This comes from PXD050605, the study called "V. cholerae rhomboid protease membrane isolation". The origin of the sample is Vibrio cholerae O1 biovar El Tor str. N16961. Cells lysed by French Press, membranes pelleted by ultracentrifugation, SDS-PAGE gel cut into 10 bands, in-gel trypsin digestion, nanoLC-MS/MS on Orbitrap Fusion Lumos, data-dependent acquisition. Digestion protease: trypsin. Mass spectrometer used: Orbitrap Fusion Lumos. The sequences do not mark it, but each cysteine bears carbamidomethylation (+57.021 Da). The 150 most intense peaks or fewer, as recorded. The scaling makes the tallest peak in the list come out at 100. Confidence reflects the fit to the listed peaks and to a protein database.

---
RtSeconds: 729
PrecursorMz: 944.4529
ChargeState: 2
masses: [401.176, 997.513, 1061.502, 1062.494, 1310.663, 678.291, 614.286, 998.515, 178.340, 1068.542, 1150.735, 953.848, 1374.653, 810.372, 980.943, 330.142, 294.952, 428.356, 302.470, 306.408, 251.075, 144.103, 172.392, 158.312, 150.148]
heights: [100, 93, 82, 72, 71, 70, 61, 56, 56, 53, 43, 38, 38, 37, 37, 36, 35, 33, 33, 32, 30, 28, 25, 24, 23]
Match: SNQAINQAPSAKPSGM[+15.9949]DR
How sure: very likely
PTMs: oxidation on M16 | Elemental formula: C75H126N26O29S | Share of listed intensity explained: 47% | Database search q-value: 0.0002 | From protein: Aminobenzoyl-glutamate transport protein (VC_0863, Q9KTN8) | Organism: Vibrio cholerae | Neutral mass: 1886.891 Da | Order not fixed by the main ion series: S1-Q3, N6-A8, P9-K12, P13-R18
Fragment assignments: 330.142 = b3, 401.176 = b4, 678.291 = y6, 810.372 = b8-17, 997.513 = y10-64, 998.515 = y10-64+i, 1061.502 = y10, 1068.542 = y11-64, 1374.653 = y13